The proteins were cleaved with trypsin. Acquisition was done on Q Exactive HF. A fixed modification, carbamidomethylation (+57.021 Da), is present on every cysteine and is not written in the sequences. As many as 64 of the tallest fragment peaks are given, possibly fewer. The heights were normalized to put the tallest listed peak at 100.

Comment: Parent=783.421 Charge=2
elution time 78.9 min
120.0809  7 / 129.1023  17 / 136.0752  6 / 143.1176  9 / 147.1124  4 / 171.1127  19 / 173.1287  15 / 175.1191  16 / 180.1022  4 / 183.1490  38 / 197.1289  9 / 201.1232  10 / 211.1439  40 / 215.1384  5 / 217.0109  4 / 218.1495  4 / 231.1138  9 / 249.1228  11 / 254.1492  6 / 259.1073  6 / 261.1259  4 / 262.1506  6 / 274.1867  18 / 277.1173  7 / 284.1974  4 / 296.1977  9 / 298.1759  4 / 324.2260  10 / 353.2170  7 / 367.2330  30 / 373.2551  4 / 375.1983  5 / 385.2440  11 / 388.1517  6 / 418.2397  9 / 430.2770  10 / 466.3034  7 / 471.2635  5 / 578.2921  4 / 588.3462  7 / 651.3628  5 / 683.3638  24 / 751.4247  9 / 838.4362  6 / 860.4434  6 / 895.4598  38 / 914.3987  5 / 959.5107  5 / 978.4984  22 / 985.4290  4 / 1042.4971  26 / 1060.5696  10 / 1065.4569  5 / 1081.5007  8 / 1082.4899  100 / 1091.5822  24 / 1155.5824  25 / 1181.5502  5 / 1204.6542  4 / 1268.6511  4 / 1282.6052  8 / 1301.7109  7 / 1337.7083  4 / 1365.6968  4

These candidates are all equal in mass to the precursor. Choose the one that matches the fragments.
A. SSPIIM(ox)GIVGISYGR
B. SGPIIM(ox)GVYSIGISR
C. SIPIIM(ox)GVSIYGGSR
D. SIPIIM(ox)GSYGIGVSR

Option D, SIPIIM(ox)GSYGIGVSR. For the b and y ions, the match counts are 1 for A, 2 for B, 12 for C and 14 for D.

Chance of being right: 99%
Matched peaks: 175.1191 -> y1 | 262.1506 -> y2 | 418.2397 -> y4 | 588.3462 -> y6 | 838.4362 -> y8 | 895.4598 -> y9 | 1042.4971 -> y10 | 1155.5824 -> y11 | 578.2921 -> y11(2+) | 1268.6511 -> y12 | 683.3638 -> y13(2+) | 201.1232 -> b2 | 298.1759 -> b3 | 978.4984 -> b9 | 1091.5822 -> y11-CH4SO | 1301.7109 -> y13-CH4SO | 651.3628 -> y13-CH4SO(2+) | 173.1287 -> a2 | 751.4247 -> precursor-CH4SO(2+) | 324.2260 -> internal IPI | 471.2635 -> internal PIIM(ox) | 136.0752 -> imm Y